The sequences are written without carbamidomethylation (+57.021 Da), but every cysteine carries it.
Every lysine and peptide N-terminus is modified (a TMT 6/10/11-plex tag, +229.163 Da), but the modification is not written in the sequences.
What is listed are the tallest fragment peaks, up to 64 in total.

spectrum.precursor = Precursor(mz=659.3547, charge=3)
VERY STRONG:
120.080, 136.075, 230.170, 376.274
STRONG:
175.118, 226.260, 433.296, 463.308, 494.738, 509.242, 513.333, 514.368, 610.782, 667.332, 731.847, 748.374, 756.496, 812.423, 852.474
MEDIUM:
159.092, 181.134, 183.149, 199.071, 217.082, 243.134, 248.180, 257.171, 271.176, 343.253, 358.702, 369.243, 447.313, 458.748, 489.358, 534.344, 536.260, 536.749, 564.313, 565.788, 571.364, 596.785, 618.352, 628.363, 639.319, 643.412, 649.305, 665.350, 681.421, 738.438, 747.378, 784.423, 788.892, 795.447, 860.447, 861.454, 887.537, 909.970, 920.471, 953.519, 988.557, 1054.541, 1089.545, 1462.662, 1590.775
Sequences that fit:
1) RPCTEDTMLELLLR (99%)
PTMs: only the fixed ones | Calculated monoisotopic mass: 1975.0434 Da | Error: -0.5 ppm | Explained intensity: 30% | Protein's organism: Homo sapiens
Interpreted peaks:
175.118  y1
230.170  tag ion
271.176  y2-NH3
494.738  b6++
514.368  y4
536.260  b7-H2O++
536.749  b7-NH3++
610.782  b8++
643.412  y5
667.332  b9++
731.847  b10++
747.378  y12++
756.496  y6
887.537  y7
1462.662  b10
1590.775  y13

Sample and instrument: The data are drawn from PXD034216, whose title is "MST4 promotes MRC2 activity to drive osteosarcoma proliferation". This sample is of Homo sapiens origin. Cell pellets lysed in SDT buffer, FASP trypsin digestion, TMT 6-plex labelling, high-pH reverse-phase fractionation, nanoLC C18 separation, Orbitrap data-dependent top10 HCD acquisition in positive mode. Recorded for this sample: strain: SaOS-2; material: osteosarcoma cells; tmt mix: MST4 overexpression and empty vector control, three replicates each. Digest: trypsin. The measurements used Orbitrap Fusion as the mass spectrometer and HCD for fragmentation.